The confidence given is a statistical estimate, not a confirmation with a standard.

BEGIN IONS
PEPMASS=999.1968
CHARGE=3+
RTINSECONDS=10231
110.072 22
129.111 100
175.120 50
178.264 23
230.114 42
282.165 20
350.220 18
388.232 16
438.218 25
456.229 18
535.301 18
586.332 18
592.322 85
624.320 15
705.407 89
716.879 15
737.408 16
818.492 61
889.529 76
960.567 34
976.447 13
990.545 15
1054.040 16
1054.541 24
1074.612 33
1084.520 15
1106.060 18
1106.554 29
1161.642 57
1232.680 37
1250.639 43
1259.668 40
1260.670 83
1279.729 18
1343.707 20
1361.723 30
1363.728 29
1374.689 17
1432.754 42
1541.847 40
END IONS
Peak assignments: y1 175.12 | y3 388.23 | y4 535.30 | y5 592.32 | y8 889.53 | y9 960.57 | y10 1074.61 | y11 1161.64 | y12 1232.68 | y13 1361.72 | y14 1432.75 | y14++ 716.88 | b3 350.22 | b8 705.41 | b9 818.49 | b13 1250.64 | b14 1363.73 | b22++ 1054.04 | y13-H2O 1343.71 | imm(H) 110.07 | b22++ iso1 1054.54
Suggested sequence: IVHLGAGGITESDISLAEASNAAIIGFNVR [0.99]
Molecular formula: C131H215N37O43; Share of listed intensity explained: 59%; Bond coverage: 16 of 29; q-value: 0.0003; Taxon: Rhizobium etli; Observed mass: 2994.569 Da

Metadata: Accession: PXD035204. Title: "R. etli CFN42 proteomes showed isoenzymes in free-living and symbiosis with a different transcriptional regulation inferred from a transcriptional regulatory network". Sampled organism(s): Rhizobium etli CFN 42. The sample: strain: CFN42; material: free-living cells; setting: free-living culture; time: 6 h growth; medium: minimal medium with ammonium chloride and succinate. Peptides were generated by digestion with trypsin. Tandem mass spectra were obtained on LTQ by means of HCD fragmentation.